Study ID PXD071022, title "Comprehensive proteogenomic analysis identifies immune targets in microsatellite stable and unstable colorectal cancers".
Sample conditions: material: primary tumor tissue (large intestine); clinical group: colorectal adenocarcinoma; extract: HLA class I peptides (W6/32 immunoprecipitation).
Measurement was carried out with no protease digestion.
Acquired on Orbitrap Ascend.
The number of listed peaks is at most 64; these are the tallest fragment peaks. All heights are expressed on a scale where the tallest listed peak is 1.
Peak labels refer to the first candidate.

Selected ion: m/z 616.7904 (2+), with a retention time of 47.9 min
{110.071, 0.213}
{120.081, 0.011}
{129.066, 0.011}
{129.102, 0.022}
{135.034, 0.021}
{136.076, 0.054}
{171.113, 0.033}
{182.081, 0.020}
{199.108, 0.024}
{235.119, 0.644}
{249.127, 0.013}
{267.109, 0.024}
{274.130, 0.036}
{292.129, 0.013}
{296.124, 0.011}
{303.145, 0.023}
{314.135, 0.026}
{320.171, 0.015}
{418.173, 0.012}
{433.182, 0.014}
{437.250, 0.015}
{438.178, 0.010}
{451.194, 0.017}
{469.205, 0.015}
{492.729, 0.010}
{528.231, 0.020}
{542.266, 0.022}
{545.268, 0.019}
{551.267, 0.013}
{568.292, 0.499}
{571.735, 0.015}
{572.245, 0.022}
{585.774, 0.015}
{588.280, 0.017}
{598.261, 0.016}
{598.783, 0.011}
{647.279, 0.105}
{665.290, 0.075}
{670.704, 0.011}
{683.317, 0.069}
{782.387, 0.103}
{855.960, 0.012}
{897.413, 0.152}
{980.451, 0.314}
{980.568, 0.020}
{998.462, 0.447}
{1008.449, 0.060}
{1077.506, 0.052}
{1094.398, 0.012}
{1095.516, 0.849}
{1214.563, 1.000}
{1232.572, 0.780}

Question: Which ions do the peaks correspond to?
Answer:
y2	249.127
y4	568.292
y5	683.317
y6	782.387
y7	897.413
y8	998.462
y9	1095.516
b2	235.119
b4	451.194
b6	665.290
b8 2+	492.729
b9 2+	542.266
y4-NH3	551.267
y8-H2O	980.451
y9-H2O	1077.506
b4-H2O	433.182
b6-H2O	647.279
precursor	1232.572
internal PT-CO	171.113
internal PT	199.108
internal PTD-H2O	296.124
internal PTD	314.135
internal YR	320.171
internal PTDVD	528.231
imm(H)	110.071
imm(Y)	136.076

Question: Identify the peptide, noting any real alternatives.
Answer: HPTDVDYRVM (99%)

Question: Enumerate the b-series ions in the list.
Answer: b2, b4, b6, b8 and b9.